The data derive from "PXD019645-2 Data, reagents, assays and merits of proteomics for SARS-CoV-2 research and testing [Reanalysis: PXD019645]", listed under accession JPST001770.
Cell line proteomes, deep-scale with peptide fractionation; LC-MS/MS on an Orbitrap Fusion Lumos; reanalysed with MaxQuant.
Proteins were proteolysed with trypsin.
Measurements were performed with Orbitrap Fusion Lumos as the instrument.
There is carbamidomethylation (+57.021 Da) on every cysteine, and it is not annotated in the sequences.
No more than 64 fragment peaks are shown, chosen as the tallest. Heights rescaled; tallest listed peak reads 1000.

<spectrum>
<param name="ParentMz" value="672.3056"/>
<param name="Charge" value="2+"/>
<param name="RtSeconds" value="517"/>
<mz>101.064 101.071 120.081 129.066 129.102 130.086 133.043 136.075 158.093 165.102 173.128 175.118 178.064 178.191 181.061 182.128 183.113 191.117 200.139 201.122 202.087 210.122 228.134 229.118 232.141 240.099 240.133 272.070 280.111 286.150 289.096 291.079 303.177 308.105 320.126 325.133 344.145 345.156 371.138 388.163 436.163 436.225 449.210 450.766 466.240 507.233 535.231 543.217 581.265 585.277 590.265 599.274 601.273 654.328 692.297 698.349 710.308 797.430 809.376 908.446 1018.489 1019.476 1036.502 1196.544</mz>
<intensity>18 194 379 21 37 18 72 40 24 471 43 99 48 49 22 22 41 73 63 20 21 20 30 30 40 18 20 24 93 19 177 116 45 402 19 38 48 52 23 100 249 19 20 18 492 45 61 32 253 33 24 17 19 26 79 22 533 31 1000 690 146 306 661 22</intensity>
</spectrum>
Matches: {"FCQVVEDYAGR": 0.99}
Mods: only the fixed ones; Intensity explained: 81%; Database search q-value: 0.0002; Measured neutral mass: 1342.597 Da
Fragment matches: 809.376 y7; 908.446 y8; 1036.502 y9; 710.308 y6; 466.240 y4; 308.105 b2; 120.081 imm. F; 1019.476 y9-NH3; 581.265 y5; 436.163 b3; 101.071 imm. Q; 289.096 int(CQ); 1018.489 y9-H2O; 388.163 int(CQV); 175.118 y1; 280.111 a2; 692.297 y6-H2O; 133.043 imm. C(cam); 200.139 int(QV-CO); 535.231 b4; 344.145 int(VED); 303.177 y3; 232.141 y2; 136.075 imm. Y; 229.118 int(VE); 228.134 int(QV); 158.093 y1-NH3; 129.066 int(AG); 449.210 y4-NH3; 201.122 int(VE-CO); 286.150 y3-NH3